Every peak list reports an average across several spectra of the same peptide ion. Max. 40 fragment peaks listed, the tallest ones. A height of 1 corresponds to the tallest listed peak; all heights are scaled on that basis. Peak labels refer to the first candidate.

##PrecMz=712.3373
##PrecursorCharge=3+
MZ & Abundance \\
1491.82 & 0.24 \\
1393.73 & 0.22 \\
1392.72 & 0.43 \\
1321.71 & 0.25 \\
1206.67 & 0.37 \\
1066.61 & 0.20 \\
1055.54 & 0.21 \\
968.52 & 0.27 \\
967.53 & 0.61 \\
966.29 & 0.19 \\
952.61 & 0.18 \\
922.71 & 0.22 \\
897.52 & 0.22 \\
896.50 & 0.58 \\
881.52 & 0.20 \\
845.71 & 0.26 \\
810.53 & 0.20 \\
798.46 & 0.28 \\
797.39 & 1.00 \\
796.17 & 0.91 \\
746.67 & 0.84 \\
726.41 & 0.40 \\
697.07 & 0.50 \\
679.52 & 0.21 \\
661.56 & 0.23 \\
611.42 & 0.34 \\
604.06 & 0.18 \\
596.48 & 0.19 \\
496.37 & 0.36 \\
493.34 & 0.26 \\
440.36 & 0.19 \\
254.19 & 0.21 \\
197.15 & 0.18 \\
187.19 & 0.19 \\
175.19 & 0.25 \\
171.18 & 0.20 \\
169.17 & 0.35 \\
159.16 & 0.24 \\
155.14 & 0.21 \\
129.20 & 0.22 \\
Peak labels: y1 175.19, b5 493.34, y4 496.37, y5 611.42, y6 726.41, y7 797.39, y7+i 798.46, y8 896.50, y8+i 897.52, y9 967.53, y9+i 968.52, b10 1055.54, b13-17 1321.71
Putative peptide: GGHIQPFGC(+57.02)TLAVADDSSFR - 0.90
Chemical formula: C92H139N27O30S | Residues whose order the peaks leave open: G1-Q5, P6-T10, S17-F19

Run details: The origin of the sample is Zea mays. Spectra were acquired by HCD fragmentation. MS2 resolution: low (0.5 m/z tolerance).